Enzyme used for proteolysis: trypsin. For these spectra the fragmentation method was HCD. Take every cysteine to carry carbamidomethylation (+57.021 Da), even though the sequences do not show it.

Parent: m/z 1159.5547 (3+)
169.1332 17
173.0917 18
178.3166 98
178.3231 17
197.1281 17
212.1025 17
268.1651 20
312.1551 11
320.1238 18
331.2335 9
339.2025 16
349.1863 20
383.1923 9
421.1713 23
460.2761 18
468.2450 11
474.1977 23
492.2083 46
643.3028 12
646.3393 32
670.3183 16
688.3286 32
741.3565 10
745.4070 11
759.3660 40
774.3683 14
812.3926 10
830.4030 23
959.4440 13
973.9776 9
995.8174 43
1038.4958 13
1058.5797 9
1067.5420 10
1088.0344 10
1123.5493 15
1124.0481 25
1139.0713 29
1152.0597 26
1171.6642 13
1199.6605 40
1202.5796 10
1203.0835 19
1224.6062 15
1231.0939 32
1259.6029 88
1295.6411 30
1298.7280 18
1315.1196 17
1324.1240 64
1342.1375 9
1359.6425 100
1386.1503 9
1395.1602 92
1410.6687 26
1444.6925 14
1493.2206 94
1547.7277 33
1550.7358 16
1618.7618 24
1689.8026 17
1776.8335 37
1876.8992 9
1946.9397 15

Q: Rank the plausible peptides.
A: ATGFDPVAAEGGSAAVEAVSAAHDAGTSSFVGEELAK - 98%

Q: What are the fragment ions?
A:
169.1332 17 internal-PV-CO
173.0917 18 b2
178.3166 98 unknown
178.3231 17 unknown
197.1281 17 internal-PV
212.1025 17 b3-H2O
268.1651 20 internal-PVA
312.1551 11 internal-DPV
320.1238 18 internal-GFD
331.2335 9 y3
339.2025 16 internal-PVAA
349.1863 20 unknown
383.1923 9 internal-DPVA
421.1713 23 internal-TGFD
460.2761 18 y4
468.2450 11 internal-PVAAE
474.1977 23 b5-H2O
492.2083 46 b5
643.3028 12 unknown
646.3393 32 y6
670.3183 16 b7-H2O
688.3286 32 b7
741.3565 10 b8-H2O
745.4070 11 y7
759.3660 40 b8
774.3683 14 y15^2
812.3926 10 b9-H2O
830.4030 23 b9
959.4440 13 b10
973.9776 9 y20^2
995.8174 43 unknown
1038.4958 13 y21^2
1058.5797 9 unknown
1067.5420 10 unknown
1088.0344 10 y22^2
1123.5493 15 y23^2
1124.0481 25 y23^2 isotope
1139.0713 29 unknown
1152.0597 26 unknown
1171.6642 13 unknown
1199.6605 40 unknown
1202.5796 10 y25^2
1203.0835 19 y25^2 isotope
1224.6062 15 y12
1231.0939 32 y26^2
1259.6029 88 y27^2
1295.6411 30 y13
1298.7280 18 unknown
1315.1196 17 y28-H2O^2
1324.1240 64 y28^2
1342.1375 9 unknown
1359.6425 100 y29^2
1386.1503 9 y30-H2O^2
1395.1602 92 y30^2
1410.6687 26 y14
1444.6925 14 unknown
1493.2206 94 y32^2
1547.7277 33 y15
1550.7358 16 y33^2
1618.7618 24 y16
1689.8026 17 y17
1776.8335 37 y18
1876.8992 9 unknown
1946.9397 15 y20

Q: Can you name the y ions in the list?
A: y3, y4, y6, y7, y12, y13, y14, y15, y16, y17, y18, y20, y21, y22, y23, y25, y26, y27, y28, y29, y30, y32 and y33.

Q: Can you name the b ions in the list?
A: b2, b5, b7, b8, b9 and b10.

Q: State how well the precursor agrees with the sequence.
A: Theoretical m/z 1159.5533; mass error +1.2 ppm.

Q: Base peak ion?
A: The m/z 1359.6425 peak is y29^2, meaning the last 29 residues (AEGGSAAVEAVSAAHDAGTSSFVGEELAK), charge 2+.